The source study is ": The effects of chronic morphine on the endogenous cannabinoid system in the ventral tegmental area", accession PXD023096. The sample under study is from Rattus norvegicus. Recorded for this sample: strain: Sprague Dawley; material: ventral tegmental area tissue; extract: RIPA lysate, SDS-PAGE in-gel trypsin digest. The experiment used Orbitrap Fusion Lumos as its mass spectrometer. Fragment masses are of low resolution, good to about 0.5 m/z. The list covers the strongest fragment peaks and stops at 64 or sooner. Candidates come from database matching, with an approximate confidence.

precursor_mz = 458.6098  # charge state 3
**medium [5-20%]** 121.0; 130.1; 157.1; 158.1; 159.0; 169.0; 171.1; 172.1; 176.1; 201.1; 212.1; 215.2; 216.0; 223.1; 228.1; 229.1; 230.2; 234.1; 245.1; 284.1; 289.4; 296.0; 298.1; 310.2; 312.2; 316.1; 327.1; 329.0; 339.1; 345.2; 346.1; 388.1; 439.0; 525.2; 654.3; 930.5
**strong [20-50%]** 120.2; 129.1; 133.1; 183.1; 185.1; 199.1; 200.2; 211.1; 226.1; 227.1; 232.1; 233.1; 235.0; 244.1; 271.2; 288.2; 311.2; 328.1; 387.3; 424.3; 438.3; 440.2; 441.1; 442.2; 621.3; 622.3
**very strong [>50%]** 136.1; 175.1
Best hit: [Acetyl]-SSVKPLVYAVIR (confidence 99%)
Precursor mass error: -0.2 ppm
Matched intensity: 33%
Cleavages seen: 7 of 11
Organism: Rattus norvegicus
Precursor neutral mass: 1372.808 Da
Ions assigned: 136.1: Imm-Y, 175.1: y1, 621.3: y5, 328.1: b6++, 387.3: y3, 271.2: b5++ or y2-NH3, 199.1: b2-H2O, 288.2: y2, 622.3: y5 13C, 158.1: y1-NH3, 316.1: b3, 298.1: b3-H2O, 654.3: b6, 157.1: y1-H2O, 930.5: y8